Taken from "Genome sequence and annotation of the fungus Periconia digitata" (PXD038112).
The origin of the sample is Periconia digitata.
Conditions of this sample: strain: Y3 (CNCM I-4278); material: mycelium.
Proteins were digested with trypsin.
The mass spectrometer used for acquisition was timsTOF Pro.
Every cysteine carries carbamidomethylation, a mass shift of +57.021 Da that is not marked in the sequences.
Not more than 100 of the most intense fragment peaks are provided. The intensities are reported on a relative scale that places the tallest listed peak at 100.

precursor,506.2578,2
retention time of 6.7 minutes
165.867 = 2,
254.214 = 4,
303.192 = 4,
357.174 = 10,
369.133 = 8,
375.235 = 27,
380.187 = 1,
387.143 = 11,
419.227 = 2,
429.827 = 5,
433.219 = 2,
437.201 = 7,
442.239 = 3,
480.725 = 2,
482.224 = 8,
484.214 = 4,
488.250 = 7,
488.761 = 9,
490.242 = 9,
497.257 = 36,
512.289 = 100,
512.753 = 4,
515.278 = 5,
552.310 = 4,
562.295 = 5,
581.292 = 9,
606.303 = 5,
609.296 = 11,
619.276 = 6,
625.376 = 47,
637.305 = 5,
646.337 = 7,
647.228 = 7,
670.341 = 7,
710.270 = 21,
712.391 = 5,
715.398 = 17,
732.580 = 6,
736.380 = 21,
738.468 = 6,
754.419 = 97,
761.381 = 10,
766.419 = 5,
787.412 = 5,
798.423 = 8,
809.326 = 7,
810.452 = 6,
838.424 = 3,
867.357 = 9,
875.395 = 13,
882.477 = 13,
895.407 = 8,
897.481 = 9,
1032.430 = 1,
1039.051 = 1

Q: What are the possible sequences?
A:
  EQEIHSLR 0.99

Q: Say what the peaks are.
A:
ion	m/z
y(4)	512.29
y(6)	754.42
y(5)	625.38
precursor-H2O 2+	497.26
y(3)	375.24
y(7)	882.48
b(4)-H2O	482.22
b(5)-H2O	619.28

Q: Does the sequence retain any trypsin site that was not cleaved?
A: None present.

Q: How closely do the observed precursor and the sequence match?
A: Theory gives m/z 506.2645; the error is then -13.3 ppm.

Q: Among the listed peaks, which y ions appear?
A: y3, y4, y5, y6 and y7.